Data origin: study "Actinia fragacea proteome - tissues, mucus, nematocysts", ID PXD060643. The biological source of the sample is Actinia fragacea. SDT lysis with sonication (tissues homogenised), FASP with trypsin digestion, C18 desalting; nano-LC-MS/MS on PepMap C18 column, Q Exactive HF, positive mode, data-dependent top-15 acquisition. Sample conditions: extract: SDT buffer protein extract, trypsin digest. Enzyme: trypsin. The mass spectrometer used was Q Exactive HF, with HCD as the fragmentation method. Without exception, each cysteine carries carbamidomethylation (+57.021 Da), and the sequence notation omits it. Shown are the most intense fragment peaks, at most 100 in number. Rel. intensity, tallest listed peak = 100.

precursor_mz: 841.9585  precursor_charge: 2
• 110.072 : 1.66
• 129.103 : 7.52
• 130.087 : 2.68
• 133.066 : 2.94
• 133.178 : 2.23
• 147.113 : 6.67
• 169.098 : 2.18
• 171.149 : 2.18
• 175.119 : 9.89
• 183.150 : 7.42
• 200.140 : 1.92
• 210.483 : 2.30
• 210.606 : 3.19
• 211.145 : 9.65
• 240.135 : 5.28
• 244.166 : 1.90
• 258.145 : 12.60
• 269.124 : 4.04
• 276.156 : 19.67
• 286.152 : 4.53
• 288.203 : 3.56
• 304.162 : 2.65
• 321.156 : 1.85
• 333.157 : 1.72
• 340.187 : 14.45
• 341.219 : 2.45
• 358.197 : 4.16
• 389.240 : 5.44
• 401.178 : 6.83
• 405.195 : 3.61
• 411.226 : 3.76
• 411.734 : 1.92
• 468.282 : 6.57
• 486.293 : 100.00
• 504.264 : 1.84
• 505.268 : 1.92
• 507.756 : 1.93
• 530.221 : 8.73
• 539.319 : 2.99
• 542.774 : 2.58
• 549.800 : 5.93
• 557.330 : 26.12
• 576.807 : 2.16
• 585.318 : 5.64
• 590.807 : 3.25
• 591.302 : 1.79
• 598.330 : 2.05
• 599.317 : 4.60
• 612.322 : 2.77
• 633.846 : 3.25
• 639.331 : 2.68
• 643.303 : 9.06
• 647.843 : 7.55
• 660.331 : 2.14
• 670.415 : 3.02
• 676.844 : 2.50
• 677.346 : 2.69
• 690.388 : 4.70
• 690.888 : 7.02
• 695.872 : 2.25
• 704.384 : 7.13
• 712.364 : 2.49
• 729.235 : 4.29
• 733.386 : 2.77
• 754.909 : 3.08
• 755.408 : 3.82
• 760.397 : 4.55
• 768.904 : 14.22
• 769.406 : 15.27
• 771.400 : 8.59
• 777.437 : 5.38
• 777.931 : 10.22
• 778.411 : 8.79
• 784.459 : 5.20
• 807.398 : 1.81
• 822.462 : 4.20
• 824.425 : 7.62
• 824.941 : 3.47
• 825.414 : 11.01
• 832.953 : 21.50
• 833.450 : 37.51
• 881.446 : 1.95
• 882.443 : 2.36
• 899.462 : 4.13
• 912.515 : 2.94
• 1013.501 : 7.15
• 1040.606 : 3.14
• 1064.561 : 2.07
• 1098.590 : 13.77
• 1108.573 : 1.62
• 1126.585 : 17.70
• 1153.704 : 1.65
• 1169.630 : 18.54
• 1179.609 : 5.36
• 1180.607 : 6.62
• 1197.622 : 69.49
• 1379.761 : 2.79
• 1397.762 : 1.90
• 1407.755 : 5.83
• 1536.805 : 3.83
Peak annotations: y1-18 = 129.103, y1-17 = 130.087, y1 = 147.113, int AP = 169.098, int PL-28 = 183.150, int PL = 211.145, y2-18 = 258.145, b2-17 = 269.124, y2 = 276.156, b2 = 286.152, int PLE = 340.187, y3 = 389.240, b3 = 401.178, int APLE = 411.226, y4-18 = 468.282, y4 = 486.293, b4 = 530.221, y5-18 = 539.319, y5 = 557.330, b10-17(2+) = 590.807, b10(2+) = 599.317, b11-17(2+) = 639.331, b5 = 643.303, b11(2+) = 647.843, y6 = 670.415, b12-17(2+) = 695.872, b12(2+) = 704.384, b13-17(2+) = 760.397, b13(2+) = 768.904, b13(2+) M+1 = 769.406, b6 = 771.400, y13(2+) = 777.437, y7 = 784.459, precursor-18(2+) = 832.953, precursor-17(2+) = 833.450, b7-18 = 881.446, b7 = 899.462, y8 = 912.515, b8 = 1013.501, y9 = 1040.606, a9 = 1098.590, b9-18 = 1108.573, b9 = 1126.585, y10 = 1153.704, a10 = 1169.630, b10-18 = 1179.609, b10-17 = 1180.607, b10 = 1197.622, y12-18 = 1379.761, y12 = 1397.762, b12 = 1407.755, b13 = 1536.805
Putative peptide: ERDELKQNIAPLEK (firm)
Mods: none
Molecular formula: C72H123N21O25
Calculated mass: 1681.8999 Da
Share of listed intensity explained: 77%
Source protein: Major antigen-like (LOC116302485, A0A6P8ILG1)
Residues: 473-486
Measured neutral mass: 1681.902 Da